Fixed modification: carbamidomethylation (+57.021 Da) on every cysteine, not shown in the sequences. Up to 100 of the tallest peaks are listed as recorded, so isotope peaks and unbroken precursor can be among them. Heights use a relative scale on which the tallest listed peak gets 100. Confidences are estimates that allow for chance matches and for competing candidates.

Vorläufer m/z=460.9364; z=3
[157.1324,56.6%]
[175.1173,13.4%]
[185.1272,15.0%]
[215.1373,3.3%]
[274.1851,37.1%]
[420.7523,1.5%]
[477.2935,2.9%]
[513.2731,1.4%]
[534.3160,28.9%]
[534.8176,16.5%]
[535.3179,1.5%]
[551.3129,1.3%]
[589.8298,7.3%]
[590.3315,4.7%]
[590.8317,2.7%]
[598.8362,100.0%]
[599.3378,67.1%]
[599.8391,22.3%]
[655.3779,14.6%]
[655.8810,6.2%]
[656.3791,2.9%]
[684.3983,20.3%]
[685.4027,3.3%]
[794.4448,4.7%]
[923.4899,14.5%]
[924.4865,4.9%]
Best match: ALENIRPALEVR - 99%
Modifications: none; Monoisotopic mass: 1379.7885 Da; Bonds covered: 9 of 11; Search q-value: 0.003; Order not fixed by the main ion series: A8-E10
Peak identities:
598.8362 → y10++
599.3378 → y10++ isotope
157.1324 → a2
274.1851 → y2
534.3160 → y9++
599.8391 → y10++ 2nd isotope
684.3983 → y6
534.8176 → y9++ isotope
185.1272 → b2
655.3779 → y11++
175.1173 → y1
589.8298 → y10-H2O++
655.8810 → y11++ isotope
590.3315 → y10-H2O++ isotope
794.4448 → b7
685.4027 → y6 isotope
656.3791 → y11++ 2nd isotope
477.2935 → y8++
590.8317 → y10-H2O++ 2nd isotope
420.7523 → y7++
535.3179 → y9++ 2nd isotope
513.2731 → int ENIR

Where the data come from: Sample conditions: organism: Homo sapiens; material: dental calculus (archaeological); extract: SP3 protein extraction, trypsin digest. Protease for the digest: trypsin. Tandem mass spectra were obtained on Q Exactive.